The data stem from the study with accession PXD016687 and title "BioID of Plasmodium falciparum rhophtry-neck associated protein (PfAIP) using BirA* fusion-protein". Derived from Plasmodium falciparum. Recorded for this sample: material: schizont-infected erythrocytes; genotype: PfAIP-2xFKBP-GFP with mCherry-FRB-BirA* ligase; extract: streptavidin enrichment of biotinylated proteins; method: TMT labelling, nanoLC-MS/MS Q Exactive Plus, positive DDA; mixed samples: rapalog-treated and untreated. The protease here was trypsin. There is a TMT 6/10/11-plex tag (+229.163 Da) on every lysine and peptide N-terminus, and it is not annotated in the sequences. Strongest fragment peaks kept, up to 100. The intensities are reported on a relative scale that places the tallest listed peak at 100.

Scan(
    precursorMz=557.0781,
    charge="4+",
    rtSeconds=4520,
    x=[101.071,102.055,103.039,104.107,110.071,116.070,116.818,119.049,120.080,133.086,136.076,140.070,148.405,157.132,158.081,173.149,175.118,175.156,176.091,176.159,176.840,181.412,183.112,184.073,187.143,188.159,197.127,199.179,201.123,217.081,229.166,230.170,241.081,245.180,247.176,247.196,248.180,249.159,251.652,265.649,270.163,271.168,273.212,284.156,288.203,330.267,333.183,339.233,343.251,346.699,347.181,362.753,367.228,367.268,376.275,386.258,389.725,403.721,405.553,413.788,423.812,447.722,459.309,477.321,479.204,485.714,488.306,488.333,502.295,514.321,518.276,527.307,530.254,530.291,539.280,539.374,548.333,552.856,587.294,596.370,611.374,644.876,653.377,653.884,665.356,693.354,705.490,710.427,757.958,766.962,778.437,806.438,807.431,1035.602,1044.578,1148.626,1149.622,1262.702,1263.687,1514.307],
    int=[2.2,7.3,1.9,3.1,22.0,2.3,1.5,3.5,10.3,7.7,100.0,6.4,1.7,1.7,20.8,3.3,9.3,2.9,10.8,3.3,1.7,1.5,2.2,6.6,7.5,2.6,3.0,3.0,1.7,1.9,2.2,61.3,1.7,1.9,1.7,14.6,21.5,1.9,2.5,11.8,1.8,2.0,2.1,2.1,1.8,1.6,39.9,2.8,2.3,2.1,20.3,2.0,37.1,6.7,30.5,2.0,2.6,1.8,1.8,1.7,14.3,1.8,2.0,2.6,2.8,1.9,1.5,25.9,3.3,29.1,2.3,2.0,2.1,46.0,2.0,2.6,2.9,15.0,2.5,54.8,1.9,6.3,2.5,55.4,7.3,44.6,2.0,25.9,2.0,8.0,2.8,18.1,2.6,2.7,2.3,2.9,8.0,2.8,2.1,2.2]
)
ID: HYYLLDSEELKK (0.99)
Elemental formula: C95[13C]12H168N19[15N]3O28; Mass error: +5.4 ppm; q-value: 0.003; Protein's organism: Plasmodium falciparum; Observed mass: 2224.283 Da
Interpreted peaks: y1+ (376.275), y2++ (367.268), y2+++ (245.180), y3++ (423.812), y4++ (488.333), y5++ (552.856), y6++ (596.370), y7++ (653.884), y8++ (710.427), y9++ (766.962), b1+ (367.228), b2+ (530.291), b2++ (265.649), b3+ (693.354), b3++ (347.181), b4+ (806.438), b4++ (403.721), y7-H2O++ (644.876), y9-H2O++ (757.958), a1+ (339.233), a2+ (502.295), a3+ (665.356), SE internal (217.081), Imm-E (102.055), Imm-H (110.071), Imm-Y (136.076), intact tag (230.170)